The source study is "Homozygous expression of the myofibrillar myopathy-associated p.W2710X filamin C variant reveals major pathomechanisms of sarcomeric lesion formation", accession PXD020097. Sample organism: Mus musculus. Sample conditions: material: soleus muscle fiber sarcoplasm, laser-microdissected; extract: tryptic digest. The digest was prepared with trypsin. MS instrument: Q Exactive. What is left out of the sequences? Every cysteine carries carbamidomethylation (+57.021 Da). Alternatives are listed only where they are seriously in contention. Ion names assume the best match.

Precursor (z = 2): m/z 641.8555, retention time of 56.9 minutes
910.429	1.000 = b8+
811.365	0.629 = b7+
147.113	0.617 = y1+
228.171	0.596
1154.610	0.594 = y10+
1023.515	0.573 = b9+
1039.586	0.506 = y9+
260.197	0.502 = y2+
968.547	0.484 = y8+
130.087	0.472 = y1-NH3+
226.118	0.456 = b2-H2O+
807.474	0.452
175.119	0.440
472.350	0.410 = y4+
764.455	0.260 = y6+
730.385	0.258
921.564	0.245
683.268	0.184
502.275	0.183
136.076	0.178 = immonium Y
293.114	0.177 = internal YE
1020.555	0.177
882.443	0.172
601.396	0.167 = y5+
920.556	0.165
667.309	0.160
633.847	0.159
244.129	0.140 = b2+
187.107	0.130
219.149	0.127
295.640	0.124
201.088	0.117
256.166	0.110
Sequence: KDAGFYEVILK
Confidence: 0.99
Other candidates: none found
Modifications: none | Molecular formula: C61H95N13O17 | Theoretical neutral mass: 1281.6969 Da | Share of listed intensity explained: 65% | Bond coverage: 9 of 10 | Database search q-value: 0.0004 | From protein: Myomesin-1 (Myom1, Q62234) | Position in protein: 1403-1413 | Protein's organism: Mus musculus | Measured neutral mass: 1281.696 Da